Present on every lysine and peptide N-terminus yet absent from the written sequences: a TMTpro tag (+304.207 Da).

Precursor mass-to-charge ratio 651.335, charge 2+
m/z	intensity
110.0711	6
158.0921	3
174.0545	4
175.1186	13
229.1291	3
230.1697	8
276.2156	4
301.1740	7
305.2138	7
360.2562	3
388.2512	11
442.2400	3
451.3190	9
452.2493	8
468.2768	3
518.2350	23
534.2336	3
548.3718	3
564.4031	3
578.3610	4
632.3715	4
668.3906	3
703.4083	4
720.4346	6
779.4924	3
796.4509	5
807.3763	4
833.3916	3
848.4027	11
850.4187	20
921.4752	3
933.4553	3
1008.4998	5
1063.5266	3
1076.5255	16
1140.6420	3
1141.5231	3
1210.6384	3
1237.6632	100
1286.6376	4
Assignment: M[+15.9949]PFAW[+31.9898]AAR (speculative, 35%); none of these (fair, 65%)
What each peak is:
110.0711	6	none
158.0921	3	y1-NH3
174.0545	4	none
175.1186	13	y1
229.1291	3	y2-NH3
230.1697	8	none
276.2156	4	none
301.1740	7	none
305.2138	7	cleaved tag
360.2562	3	none
388.2512	11	none
442.2400	3	none
451.3190	9	none
452.2493	8	b1
468.2768	3	none
518.2350	23	y4-NH3
534.2336	3	int PFAW[+31.9898]
548.3718	3	none
564.4031	3	none
578.3610	4	none
632.3715	4	b3-CH4SO
668.3906	3	none
703.4083	4	b4-CH4SO
720.4346	6	none
779.4924	3	none
796.4509	5	none
807.3763	4	none
833.3916	3	y7-NH3
848.4027	11	none
850.4187	20	y7
921.4752	3	b5-CH4SO
933.4553	3	none
1008.4998	5	none
1063.5266	3	none
1076.5255	16	none
1140.6420	3	none
1141.5231	3	none
1210.6384	3	none
1237.6632	100	none
1286.6376	4	none

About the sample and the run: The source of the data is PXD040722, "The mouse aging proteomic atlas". organism=Mus musculus. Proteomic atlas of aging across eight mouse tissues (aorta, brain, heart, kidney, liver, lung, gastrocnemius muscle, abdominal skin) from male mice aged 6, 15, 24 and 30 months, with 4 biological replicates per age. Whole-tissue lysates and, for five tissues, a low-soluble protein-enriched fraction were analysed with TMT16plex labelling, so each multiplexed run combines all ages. Conditions of this sample: strain: C57BL/6J; genotype: wild type; mixed in run: ages 6, 15, 24 and 30 months. Proteolysis: trypsin. Which instrument? Orbitrap Fusion Lumos.